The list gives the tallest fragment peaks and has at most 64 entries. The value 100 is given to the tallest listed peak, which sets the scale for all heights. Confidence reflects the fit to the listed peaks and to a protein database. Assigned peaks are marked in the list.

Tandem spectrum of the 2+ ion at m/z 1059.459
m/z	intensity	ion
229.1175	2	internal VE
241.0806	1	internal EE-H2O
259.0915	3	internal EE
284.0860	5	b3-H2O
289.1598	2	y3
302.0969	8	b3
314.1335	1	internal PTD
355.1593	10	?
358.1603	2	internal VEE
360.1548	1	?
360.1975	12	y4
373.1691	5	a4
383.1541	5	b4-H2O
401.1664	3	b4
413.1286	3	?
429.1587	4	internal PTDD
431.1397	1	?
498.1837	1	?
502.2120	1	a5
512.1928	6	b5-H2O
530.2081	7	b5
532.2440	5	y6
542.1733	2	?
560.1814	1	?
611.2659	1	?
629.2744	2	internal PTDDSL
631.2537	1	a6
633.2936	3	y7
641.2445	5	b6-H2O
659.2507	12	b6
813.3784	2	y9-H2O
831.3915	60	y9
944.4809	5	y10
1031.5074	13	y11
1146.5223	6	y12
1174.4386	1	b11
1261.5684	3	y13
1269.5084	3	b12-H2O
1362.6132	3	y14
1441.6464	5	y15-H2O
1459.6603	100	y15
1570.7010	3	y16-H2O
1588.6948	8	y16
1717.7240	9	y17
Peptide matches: {"EGDVEEPTDDSLPTTGDAGGR": "99%"}
Modified residues: none | Molecular formula: C84H132N24O40 | Calculated mass: 2116.9033 Da | Intensity explained: 94% | Backbone bonds with an ion: 14 of 20 | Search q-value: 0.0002 | Protein: General transcription factor 3C polypeptide 4 (GTF3C4, Q9UKN8) | Position in protein: 642-662 | Protein's organism: Homo sapiens | Observed mass: 2116.903 Da

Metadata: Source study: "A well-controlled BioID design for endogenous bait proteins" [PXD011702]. Sample: Homo sapiens. Conditions of this sample: strain: HCT116; material: cells; treatment: doxorubicin and biotin; dose: doxorubicin 1 µM; biotin 50 µM; time: 24 h; medium: McCoy's 5A with dialyzed FBS; extract: streptavidin enrichment of biotinylated proteins. The protease here was trypsin. Acquired on Q Exactive. The software merged each recognised isotope cluster into one peak at charge 1.